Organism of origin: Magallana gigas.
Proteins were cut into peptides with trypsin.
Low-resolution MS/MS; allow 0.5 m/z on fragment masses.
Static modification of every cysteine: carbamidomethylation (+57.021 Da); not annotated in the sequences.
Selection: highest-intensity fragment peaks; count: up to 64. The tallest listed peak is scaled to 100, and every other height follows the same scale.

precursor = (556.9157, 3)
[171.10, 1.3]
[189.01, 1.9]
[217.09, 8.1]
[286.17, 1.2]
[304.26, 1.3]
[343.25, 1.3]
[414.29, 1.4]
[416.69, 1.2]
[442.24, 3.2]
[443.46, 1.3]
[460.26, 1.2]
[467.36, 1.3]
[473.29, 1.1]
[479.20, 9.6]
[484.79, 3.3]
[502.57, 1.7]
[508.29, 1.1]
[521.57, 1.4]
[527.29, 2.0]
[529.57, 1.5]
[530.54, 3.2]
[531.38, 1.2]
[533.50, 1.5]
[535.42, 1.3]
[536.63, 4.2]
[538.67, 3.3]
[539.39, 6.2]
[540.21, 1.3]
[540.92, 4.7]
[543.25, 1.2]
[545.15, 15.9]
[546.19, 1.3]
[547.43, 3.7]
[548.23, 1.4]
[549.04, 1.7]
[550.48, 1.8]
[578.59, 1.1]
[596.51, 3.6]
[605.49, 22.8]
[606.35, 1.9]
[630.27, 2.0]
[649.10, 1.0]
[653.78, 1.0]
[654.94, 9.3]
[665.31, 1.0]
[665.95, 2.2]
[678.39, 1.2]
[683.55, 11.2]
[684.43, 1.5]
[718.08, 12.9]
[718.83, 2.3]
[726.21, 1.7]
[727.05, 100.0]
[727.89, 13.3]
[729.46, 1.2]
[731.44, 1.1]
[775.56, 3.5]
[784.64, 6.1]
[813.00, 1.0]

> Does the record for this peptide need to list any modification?
No, nothing to report.

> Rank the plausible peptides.
TDSGVEFTTTGSHSDK (99%)

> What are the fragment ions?
630.27 [y6], 540.92 [y10++], 605.49 [y11++], 654.94 [y12++], 683.55 [y13++], 727.05 [y14++], 784.64 [y15++], 217.09 [b2], 775.56 [y15-H2O++], 442.24 [b5-H2O]